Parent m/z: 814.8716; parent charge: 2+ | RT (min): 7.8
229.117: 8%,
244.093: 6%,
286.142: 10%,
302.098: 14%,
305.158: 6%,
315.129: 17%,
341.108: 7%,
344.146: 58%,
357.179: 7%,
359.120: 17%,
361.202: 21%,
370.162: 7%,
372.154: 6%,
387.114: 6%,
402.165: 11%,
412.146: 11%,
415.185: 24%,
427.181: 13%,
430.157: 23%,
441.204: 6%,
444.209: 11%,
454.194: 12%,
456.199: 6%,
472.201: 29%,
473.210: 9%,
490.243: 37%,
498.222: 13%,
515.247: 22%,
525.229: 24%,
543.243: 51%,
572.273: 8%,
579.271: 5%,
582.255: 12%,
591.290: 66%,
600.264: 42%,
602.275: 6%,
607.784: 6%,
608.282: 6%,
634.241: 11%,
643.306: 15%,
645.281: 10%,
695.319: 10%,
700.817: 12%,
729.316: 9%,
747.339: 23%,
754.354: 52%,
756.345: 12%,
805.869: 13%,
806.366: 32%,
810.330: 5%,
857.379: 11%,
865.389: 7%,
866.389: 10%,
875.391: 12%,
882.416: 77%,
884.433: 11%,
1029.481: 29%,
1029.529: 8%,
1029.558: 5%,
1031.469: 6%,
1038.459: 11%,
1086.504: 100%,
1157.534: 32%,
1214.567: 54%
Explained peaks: 361.202 y2, 490.243 y3, 591.290 y4, 754.354 y5, 882.416 y6, 1029.481 y7, 515.247 y7^2, 1086.504 y8, 1157.534 y9, 579.271 y9^2, 1214.567 y10, 607.784 y10^2, 643.306 y11^2, 700.817 y12^2, 229.117 b2, 344.146 b3, 415.185 b4, 472.201 b5, 543.243 b6, 600.264 b7, 747.339 b8, 875.391 b9, 1038.459 b10, 473.210 y3-NH3, 865.389 y6-NH3, 454.194 b5-H2O, 525.229 b6-H2O, 582.255 b7-H2O, 729.316 b8-H2O, 857.379 b9-H2O, 444.209 a5, 572.273 a7, 805.869 parent-H2O^2, 806.366 parent-NH3^2, 244.093 internal DAG, 302.098 internal DDA, 315.129 internal DAGA, 359.120 internal DDAG, 608.282 y10^2 M+1
Potential peptides:
1) LDDAGAGFQYTEWR (prob. 98%)
PTMs: none; Molecular formula: C73H101N19O24; Calculated monoisotopic mass: 1627.7267 Da; Explained intensity: 82%; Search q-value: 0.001; Protein match: Uncharacterized protein (CHGG_08078, Q2GVC6); Taxon: Chaetomium globosum; Precursor neutral mass: 1627.729 Da; Residues whose order the peaks leave open: L1-D2, W13-R14

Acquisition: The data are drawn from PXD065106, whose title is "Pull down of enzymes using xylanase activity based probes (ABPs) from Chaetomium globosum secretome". The sample originates from Chaetomium globosum. The sample: material: secretome; medium: Mandels medium with 10 g/L arabinoxylan; extract: streptavidin bead pull-down, tryptic digest. The protein sample was treated with trypsin for digestion. The instrument used was timsTOF HT.